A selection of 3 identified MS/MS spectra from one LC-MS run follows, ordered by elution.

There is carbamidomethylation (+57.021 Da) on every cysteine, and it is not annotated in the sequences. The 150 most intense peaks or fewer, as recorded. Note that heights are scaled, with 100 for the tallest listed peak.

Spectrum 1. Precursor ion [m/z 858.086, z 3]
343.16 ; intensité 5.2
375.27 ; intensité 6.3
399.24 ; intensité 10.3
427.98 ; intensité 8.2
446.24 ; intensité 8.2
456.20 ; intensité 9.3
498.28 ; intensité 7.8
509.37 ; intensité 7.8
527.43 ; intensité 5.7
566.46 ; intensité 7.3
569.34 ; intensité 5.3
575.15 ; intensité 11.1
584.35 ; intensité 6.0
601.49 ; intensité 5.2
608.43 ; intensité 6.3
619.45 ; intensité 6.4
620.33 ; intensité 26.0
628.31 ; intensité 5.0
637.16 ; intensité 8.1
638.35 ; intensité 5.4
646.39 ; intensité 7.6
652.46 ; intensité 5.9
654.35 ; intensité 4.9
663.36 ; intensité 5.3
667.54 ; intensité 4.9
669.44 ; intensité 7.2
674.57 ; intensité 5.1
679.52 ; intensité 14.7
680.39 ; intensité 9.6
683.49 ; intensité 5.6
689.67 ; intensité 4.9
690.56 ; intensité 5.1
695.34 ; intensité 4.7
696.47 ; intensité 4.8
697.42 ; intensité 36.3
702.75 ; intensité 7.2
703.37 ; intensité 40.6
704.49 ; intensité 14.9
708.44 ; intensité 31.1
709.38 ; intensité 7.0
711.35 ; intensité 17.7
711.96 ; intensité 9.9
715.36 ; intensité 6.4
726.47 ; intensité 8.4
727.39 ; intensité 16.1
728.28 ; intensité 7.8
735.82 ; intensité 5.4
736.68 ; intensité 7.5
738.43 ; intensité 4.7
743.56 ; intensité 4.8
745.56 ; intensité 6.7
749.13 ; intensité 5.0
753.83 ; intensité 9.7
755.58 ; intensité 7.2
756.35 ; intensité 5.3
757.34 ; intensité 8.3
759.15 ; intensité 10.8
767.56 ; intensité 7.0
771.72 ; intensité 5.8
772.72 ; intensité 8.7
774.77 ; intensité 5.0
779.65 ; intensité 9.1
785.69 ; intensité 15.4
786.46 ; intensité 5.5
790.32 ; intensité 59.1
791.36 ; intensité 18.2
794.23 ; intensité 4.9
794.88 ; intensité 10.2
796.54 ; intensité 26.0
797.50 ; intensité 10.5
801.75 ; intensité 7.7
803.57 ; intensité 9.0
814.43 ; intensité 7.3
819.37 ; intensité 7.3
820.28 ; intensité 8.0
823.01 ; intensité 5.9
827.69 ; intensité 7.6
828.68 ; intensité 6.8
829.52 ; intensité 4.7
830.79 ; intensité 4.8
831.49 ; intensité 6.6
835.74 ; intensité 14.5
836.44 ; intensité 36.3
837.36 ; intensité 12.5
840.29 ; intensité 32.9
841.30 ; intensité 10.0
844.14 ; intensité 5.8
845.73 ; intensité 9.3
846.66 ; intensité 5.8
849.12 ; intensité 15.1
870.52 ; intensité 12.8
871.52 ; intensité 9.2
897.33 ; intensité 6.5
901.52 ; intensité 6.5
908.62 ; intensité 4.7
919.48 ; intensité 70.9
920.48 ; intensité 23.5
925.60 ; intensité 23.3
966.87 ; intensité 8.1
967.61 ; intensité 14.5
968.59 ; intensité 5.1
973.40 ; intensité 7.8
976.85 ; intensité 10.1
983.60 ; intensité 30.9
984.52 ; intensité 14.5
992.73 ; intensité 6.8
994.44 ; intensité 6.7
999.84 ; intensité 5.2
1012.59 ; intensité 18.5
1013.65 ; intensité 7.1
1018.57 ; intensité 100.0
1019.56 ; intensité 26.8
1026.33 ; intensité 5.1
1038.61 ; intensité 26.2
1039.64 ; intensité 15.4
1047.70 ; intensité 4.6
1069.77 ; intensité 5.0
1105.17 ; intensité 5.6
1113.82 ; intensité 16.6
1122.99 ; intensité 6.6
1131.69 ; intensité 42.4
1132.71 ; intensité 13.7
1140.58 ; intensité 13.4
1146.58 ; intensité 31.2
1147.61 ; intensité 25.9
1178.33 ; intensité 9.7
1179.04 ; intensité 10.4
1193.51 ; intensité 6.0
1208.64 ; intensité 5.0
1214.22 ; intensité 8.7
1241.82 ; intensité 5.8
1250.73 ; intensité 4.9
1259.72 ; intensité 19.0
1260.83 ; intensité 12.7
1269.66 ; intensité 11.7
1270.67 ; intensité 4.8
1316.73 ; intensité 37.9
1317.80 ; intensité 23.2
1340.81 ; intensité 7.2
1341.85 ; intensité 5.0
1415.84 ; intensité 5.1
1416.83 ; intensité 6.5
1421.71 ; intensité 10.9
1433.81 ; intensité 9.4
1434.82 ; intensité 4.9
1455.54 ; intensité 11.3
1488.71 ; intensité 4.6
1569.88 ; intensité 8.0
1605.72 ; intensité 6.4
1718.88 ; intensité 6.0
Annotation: y6 = 620.33, y7 = 757.34, y8(2+) = 427.98, y9 = 967.61, y10 = 1038.61, y12 = 1208.64, y14(2+) = 690.56, b5 = 628.31, b6 = 727.39, b7 = 814.43, b10 = 1193.51, b11 = 1250.73, b13 = 1421.71, b13(2+) = 711.35, b15 = 1605.72, b15(2+) = 803.57, b16 = 1718.88, b17(2+) = 908.62, b18(2+) = 976.85, b21(2+) = 1113.82, b22(2+) = 1178.33, b6+i = 728.28, y9+i = 968.59, y10+i = 1039.64
Peptide: DREQVVSTFMGNGLAIPHGTDEAK
Estimated confidence: firm, 99%
Not ruled out: none close
Intensity explained: 14%; Precursor neutral mass: 2571.236 Da

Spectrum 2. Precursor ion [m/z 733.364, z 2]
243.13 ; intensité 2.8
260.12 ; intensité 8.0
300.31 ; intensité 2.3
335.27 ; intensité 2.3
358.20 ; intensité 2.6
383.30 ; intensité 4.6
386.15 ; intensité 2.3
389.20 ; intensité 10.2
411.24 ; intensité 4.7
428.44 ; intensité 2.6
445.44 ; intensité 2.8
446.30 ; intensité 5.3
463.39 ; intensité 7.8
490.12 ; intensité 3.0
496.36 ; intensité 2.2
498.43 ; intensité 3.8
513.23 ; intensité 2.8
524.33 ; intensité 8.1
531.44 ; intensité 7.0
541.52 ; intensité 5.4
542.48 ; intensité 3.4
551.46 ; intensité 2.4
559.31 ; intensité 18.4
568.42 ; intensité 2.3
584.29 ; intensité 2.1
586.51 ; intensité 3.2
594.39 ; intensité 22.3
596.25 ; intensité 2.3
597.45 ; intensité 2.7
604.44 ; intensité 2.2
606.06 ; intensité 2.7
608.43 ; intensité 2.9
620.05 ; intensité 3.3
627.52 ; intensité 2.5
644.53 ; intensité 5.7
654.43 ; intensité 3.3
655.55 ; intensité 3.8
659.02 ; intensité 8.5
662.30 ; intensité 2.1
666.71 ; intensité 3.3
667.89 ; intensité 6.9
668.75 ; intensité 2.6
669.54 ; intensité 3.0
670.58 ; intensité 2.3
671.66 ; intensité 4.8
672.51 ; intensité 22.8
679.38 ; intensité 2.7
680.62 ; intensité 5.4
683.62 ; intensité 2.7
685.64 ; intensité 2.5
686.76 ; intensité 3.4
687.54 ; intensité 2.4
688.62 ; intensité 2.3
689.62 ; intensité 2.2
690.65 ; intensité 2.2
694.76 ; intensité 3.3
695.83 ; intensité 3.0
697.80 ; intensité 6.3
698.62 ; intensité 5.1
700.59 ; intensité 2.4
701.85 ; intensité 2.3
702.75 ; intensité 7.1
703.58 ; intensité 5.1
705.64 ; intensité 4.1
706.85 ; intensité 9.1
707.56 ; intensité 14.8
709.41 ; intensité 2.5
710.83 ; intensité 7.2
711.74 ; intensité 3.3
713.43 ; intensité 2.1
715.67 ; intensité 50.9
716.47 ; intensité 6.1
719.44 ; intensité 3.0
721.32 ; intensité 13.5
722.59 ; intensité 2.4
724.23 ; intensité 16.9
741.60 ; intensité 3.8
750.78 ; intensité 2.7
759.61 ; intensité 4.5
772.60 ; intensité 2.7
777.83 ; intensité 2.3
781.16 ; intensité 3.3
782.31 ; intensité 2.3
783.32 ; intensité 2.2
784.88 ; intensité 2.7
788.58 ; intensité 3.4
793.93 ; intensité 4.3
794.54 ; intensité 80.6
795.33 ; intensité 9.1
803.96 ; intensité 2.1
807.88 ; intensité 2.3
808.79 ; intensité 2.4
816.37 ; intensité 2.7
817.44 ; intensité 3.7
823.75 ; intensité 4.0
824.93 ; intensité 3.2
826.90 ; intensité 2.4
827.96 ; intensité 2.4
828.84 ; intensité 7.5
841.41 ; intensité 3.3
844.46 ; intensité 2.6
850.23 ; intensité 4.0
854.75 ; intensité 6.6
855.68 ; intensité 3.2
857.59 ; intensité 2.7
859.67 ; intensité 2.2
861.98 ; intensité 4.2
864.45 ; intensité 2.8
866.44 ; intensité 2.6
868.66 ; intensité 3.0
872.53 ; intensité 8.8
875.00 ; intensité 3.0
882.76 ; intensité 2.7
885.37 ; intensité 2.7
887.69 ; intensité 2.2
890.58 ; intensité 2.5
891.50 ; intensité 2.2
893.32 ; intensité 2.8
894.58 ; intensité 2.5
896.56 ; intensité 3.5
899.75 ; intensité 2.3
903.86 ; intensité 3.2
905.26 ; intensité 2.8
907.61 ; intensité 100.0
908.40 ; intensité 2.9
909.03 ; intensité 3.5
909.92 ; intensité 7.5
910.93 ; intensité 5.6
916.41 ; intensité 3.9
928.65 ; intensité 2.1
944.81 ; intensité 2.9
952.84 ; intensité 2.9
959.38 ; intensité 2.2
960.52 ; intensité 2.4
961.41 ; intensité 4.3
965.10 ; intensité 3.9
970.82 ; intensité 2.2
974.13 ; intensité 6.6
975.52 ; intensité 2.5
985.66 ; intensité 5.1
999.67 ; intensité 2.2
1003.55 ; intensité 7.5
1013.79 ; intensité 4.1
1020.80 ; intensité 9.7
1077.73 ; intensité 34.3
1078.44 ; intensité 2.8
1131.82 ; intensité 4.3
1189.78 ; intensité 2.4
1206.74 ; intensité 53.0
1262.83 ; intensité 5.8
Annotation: y3 = 335.27, y4 = 463.39, y5 = 594.39, y6 = 707.56, y7 = 794.54, y8 = 907.61, y9 = 1020.80, y10 = 1077.73, y11 = 1206.74, b2 = 260.12, b3 = 389.20, b5 = 559.31, b6 = 672.51, b8 = 872.53, y8-NH3 = 890.58, y12-H2O(2+) = 659.02, b6-H2O = 654.43, precursor-H2O(2+) = 724.23
Peptide: MQEGIISLMQMGK
Estimated confidence: firm, 99%
Not ruled out: none close
Intensity explained: 45%; Precursor neutral mass: 1464.713 Da

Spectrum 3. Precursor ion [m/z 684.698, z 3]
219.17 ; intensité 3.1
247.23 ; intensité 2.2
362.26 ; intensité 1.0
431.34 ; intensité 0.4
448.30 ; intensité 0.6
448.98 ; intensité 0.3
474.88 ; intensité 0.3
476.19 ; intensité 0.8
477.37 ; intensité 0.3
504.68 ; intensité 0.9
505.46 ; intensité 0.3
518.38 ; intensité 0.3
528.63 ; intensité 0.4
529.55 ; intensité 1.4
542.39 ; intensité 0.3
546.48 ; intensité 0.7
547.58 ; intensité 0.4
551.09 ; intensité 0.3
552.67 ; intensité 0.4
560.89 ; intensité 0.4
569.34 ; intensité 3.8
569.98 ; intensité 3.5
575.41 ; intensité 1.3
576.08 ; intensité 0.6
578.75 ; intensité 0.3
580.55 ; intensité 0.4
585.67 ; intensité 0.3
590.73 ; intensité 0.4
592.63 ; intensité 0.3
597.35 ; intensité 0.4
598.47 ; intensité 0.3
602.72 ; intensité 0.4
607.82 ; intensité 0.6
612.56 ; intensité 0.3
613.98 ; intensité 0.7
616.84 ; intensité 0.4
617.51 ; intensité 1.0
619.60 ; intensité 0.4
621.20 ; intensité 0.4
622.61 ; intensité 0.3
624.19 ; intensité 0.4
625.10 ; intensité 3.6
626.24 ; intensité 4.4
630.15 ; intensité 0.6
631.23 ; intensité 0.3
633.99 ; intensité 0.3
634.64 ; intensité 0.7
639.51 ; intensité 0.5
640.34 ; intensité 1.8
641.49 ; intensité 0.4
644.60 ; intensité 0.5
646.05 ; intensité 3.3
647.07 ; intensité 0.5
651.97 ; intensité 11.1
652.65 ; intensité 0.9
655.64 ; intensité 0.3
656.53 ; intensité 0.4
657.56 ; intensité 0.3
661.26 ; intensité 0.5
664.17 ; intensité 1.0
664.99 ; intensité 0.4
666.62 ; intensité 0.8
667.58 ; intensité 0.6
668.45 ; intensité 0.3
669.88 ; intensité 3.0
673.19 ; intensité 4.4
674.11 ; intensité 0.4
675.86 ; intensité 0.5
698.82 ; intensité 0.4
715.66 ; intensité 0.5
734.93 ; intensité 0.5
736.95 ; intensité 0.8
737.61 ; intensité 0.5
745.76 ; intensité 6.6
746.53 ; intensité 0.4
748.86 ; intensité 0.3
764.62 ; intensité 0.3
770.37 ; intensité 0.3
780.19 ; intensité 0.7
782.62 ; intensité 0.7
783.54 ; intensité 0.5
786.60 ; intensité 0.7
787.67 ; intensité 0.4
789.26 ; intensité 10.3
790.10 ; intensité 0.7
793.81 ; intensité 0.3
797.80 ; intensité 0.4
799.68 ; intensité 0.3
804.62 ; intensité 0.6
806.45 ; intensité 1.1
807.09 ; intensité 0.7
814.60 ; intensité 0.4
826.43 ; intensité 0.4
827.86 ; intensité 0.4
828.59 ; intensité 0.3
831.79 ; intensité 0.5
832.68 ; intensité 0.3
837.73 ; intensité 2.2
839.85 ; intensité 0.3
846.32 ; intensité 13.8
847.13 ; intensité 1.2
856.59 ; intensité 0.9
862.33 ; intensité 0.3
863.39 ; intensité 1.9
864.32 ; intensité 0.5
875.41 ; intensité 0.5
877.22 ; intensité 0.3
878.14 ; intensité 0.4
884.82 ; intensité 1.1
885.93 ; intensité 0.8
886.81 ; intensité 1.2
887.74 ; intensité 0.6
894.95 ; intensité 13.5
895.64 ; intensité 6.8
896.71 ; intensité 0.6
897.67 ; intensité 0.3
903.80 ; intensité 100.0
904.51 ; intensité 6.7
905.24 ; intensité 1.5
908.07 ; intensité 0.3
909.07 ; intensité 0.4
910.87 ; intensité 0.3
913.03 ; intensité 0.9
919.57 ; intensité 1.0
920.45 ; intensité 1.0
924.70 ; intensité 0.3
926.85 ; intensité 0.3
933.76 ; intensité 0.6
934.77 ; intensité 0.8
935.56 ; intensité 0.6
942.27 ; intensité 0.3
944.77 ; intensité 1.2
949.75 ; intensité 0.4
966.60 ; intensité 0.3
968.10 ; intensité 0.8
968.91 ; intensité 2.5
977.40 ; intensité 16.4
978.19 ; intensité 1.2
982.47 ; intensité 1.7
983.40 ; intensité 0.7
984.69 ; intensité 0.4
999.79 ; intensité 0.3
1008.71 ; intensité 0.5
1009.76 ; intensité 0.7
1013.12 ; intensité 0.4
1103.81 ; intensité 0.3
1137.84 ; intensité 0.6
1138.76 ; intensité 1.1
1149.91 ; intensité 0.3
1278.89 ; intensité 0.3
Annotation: y13(2+) = 745.76, y14(2+) = 789.26, y15(2+) = 846.32, y16(2+) = 903.80, y17(2+) = 977.40, y17(3+) = 651.97, b2 = 247.23, a2 = 219.17, y16-H2O(2+) or y16-NH3(2+) = 894.95
Peptide: VFDNSQLVAEYAADIIRK
Estimated confidence: good, 90%
Not ruled out: none close
Intensity explained: 60%; Precursor neutral mass: 2051.072 Da

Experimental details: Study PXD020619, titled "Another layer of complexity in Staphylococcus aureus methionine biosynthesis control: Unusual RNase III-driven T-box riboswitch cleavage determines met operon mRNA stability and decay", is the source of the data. Species: Staphylococcus aureus subsp. aureus str. Newman. Glass-bead lysis, TCEP reduction, iodoacetamide alkylation, tryptic in-solution digest, C18 ZipTip desalting; nanoLC (20 cm C18, 180 min acetonitrile gradient) on Orbitrap Elite/Velos Pro, full scan at 60,000 resolution, top-20 CID MS/MS in ion trap. Digestion: trypsin. Fragmentation mode: CID. Low-resolution MS/MS; allow 0.5 m/z on fragment masses.